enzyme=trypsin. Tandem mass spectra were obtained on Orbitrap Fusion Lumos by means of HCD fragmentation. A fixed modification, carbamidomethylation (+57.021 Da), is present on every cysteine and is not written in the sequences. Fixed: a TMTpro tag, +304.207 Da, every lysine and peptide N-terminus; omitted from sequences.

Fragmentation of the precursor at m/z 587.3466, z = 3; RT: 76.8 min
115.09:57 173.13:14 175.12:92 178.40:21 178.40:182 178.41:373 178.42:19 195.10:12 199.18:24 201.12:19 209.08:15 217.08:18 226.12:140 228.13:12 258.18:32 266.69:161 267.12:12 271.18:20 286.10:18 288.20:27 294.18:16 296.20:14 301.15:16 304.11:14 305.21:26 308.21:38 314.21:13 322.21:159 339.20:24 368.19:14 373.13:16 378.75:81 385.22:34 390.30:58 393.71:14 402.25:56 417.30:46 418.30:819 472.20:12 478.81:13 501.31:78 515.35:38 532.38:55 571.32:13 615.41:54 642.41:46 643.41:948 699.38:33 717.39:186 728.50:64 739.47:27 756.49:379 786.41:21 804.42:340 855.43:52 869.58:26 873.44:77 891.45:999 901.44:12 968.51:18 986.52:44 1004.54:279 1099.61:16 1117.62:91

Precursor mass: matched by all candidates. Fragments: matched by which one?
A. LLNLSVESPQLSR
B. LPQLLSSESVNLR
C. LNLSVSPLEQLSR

Candidate B. Matched ions (b and y): 2 for A, 14 for B and 2 for C.

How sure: 99%
Identified fragments:
175.12	y1
288.20	y2
402.25	y3
501.31	y4
717.39	y6
804.42	y7
891.45	y8
1004.54	y9
1117.62	y10
418.30	b1
515.35	b2
643.41	b3
756.49	b4
869.58	b5
271.18	y2-NH3
385.22	y3-NH3
571.32	y5-NH3
699.38	y6-H2O
786.41	y7-H2O
393.71	y7-H2O++
873.44	y8-H2O
986.52	y9-H2O
1099.61	y10-H2O
739.47	b4-NH3
390.30	a1
615.41	a3
728.50	a4
173.13	int(LS-CO)
201.12	int(LS)
217.08	int(SE)
226.12	int(PQ)
228.13	int(NL)
286.10	int(SSE-H2O)
296.20	int(LLS-H2O)
301.15	int(SVN)
304.11	int(SSE)
314.21	int(LLS)
339.20	int(PQL)
305.21	intact tag